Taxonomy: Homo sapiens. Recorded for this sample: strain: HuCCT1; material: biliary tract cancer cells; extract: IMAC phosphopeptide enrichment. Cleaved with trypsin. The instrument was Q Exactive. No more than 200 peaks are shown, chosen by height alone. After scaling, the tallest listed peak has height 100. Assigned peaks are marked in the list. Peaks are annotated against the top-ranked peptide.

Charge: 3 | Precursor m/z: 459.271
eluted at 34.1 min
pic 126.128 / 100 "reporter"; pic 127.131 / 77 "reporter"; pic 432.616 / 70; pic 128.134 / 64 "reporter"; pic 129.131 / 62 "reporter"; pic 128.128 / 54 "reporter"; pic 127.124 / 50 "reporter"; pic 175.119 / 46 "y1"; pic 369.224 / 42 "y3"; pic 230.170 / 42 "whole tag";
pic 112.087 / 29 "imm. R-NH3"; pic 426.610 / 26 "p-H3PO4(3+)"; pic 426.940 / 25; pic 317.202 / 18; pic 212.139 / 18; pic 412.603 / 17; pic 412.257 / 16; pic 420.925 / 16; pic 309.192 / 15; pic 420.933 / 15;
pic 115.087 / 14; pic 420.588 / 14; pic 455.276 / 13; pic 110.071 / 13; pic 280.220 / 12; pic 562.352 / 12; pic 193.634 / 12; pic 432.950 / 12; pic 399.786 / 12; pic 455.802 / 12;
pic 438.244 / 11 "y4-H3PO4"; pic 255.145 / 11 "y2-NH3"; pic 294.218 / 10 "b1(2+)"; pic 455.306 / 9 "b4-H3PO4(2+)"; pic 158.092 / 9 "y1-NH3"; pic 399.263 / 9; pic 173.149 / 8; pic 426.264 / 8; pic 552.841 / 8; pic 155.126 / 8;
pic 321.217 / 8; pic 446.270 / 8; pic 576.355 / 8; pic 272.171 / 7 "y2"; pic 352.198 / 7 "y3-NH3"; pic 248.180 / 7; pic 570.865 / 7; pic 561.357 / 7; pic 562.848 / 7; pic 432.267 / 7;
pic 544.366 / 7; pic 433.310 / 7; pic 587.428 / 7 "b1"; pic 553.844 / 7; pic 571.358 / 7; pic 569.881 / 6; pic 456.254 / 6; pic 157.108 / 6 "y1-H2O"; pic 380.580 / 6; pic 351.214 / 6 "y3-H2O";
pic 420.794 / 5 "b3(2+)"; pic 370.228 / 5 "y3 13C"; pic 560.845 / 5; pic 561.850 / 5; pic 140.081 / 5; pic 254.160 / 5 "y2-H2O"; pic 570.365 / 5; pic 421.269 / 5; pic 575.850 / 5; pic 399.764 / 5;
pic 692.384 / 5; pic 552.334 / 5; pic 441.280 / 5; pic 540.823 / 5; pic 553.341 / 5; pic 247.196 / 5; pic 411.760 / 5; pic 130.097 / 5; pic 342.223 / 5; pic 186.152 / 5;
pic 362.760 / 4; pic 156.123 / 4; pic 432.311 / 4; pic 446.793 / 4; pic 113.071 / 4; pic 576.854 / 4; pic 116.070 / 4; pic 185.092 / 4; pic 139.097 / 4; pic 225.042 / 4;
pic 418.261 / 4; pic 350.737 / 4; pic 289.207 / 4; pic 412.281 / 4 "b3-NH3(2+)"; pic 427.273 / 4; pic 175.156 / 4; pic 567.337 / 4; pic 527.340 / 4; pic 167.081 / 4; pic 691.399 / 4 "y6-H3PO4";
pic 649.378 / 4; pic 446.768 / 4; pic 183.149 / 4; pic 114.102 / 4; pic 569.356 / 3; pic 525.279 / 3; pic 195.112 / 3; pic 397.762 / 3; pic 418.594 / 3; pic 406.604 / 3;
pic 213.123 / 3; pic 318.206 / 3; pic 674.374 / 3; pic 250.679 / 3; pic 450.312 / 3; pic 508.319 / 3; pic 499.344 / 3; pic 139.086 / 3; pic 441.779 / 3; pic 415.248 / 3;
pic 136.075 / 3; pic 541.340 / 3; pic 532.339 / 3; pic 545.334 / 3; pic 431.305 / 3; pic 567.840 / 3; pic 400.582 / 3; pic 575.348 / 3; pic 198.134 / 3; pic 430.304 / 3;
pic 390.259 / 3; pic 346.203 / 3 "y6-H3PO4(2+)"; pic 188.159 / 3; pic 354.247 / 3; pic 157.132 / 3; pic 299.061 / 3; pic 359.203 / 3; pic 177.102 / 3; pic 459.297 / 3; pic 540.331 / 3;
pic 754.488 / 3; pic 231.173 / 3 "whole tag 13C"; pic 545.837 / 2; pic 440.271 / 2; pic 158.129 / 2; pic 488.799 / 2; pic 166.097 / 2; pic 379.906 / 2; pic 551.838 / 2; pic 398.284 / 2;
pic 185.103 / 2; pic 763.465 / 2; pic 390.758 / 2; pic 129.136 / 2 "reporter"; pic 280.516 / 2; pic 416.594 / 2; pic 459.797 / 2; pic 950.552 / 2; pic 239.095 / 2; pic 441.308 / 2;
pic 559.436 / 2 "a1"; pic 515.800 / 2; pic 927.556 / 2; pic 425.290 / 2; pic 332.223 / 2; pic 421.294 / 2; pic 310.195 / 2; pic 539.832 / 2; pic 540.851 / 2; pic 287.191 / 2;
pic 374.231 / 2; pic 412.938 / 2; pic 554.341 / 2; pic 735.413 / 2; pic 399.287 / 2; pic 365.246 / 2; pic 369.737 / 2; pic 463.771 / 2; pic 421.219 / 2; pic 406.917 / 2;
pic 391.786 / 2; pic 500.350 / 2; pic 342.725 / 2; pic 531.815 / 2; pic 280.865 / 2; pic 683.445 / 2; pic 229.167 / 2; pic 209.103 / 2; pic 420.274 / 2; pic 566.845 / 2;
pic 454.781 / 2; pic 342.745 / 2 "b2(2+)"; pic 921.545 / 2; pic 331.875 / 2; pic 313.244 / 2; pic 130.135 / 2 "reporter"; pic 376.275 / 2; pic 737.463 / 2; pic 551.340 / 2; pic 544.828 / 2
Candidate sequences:
* [TMT6plex]-K[TMT6plex]PRS[Phospho]PPR (95%)
Share of listed intensity explained: 45%; Bond coverage: 6 of 6; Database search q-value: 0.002; Residues whose order the peaks leave open: none